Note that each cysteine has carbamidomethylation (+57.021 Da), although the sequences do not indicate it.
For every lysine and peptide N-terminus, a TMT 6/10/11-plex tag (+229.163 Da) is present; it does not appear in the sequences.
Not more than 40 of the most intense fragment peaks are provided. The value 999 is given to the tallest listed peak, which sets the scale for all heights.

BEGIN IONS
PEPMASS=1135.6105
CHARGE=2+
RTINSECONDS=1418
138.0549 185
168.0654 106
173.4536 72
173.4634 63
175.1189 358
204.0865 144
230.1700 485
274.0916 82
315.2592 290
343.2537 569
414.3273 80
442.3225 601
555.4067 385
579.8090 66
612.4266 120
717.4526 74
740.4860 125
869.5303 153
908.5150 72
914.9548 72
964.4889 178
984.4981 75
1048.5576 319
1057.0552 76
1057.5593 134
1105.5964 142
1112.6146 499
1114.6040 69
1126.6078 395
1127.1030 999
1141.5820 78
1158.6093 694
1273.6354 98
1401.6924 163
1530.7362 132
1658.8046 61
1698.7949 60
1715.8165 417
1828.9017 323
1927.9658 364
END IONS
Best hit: IVLGQEQDSYGGKFDR
Match confidence: secure, 99%
Also possible: -
Modified residues: only the fixed ones
Precursor mass error: -1.9 ppm
Share of listed intensity explained: 87%
Bonds covered: 10 of 15
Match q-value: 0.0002
Neutral mass: 2269.206 Da
What each peak is: {"y1": 175.12, "whole tag": 230.17, "a1": 315.26, "b1": 343.25, "a2": 414.33, "b2": 442.32, "b3": 555.41, "y8++": 579.81, "b4": 612.43, "b5": 740.49, "b6": 869.53, "y6": 908.52, "y14++": 914.95, "y15++": 964.49, "b15++": 1048.56, "b8": 1112.61, "precursor-H2O++": 1126.61, "precursor-NH3++": 1127.10, "y8-NH3": 1141.58, "y8": 1158.61, "y9": 1273.64, "y10": 1401.69, "y11": 1530.74, "y12": 1658.80, "y13-NH3": 1698.79, "y13": 1715.82, "y14": 1828.90, "y15": 1927.97}

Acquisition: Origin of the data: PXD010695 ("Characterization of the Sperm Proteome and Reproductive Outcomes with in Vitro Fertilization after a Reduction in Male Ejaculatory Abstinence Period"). The biological material was derived from Homo sapiens. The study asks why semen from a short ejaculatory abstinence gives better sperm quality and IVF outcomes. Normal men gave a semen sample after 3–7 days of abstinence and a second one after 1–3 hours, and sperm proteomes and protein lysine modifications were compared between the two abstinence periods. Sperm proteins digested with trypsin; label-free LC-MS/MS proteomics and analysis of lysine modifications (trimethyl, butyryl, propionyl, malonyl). Sample conditions: material: sperm from semen; clinical group: normal. The peptides result from digestion with trypsin. The spectra come from Orbitrap Fusion, and fragmentation was by HCD.